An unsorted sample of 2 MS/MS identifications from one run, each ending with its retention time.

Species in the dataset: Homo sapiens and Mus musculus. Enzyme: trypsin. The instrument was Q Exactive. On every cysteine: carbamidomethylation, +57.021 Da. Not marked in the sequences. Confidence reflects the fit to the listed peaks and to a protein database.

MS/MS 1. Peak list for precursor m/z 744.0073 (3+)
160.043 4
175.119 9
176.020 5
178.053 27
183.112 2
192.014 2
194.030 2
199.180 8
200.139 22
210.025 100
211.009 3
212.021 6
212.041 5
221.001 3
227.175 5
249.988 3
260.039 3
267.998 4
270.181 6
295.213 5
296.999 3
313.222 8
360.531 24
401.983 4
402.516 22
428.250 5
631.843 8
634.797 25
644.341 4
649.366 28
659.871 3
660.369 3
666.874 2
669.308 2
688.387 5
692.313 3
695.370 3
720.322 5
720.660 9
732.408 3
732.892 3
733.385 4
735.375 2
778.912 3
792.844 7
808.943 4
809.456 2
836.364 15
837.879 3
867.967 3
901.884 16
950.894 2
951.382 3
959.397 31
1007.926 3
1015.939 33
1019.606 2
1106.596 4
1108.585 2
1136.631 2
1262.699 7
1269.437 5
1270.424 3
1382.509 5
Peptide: AKIDMSSNN(+0.98)GCMRDPTLYR - 98%
Fragment assignments: y1 (175.119), y5 (649.366), y10²⁺ (634.797), y11²⁺ (692.313), y13²⁺ (792.844), y14²⁺ (836.364), y15²⁺ (901.884), y16²⁺ (959.397), y17²⁺ (1015.939), y18³⁺ (720.322), b2 (200.139), b3 (313.222), b4 (428.250), b2-NH3 (183.112), b3-H2O (295.213), y18³⁺ iso1 (720.660)
Retention time: 84.1 min

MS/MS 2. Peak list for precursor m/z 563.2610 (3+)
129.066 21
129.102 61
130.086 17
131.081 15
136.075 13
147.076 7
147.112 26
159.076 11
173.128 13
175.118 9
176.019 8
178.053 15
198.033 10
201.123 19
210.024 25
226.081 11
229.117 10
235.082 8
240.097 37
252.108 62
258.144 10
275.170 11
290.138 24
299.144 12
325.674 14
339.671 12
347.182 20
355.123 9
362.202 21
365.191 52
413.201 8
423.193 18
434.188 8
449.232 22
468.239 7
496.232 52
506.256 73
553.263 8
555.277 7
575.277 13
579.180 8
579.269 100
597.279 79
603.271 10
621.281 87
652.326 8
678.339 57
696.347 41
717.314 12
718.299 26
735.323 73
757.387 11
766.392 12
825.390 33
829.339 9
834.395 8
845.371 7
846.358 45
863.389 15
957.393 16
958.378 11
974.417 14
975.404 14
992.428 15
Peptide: HNLMTVEQNN(+0.98)GSSQK - 98%
Fragment assignments: y1 (147.112), y2 (275.170), y3 (362.202), y4 (449.232), y5 (506.256), y6 (621.281), y7 (735.323), y8 (863.389), y9 (992.428), b2 (252.108), b3 (365.191), b4 (496.232), b5 (597.279), b5²⁺ (299.144), b6 (696.347), b7 (825.390), b7²⁺ (413.201), y1-H2O (129.102), y1-NH3 (130.086), y2-NH3 (258.144), y6-H2O (603.271), y7-H2O (717.314), y7-NH3 (718.299), y8-H2O (845.371), y8-NH3 (846.358), y8-H2O²⁺ (423.193), y9-H2O (974.417), y9-NH3 (975.404), b2-NH3 (235.082), b3-H2O (347.182), b5-H2O (579.269), b5-H2O²⁺ (290.138), b6-H2O (678.339), b6-H2O²⁺ (339.671), a4 (468.239), int(TV-CO) (173.128), int(TV) (201.123), int(VE) (229.117)
Retention time: 52.9 min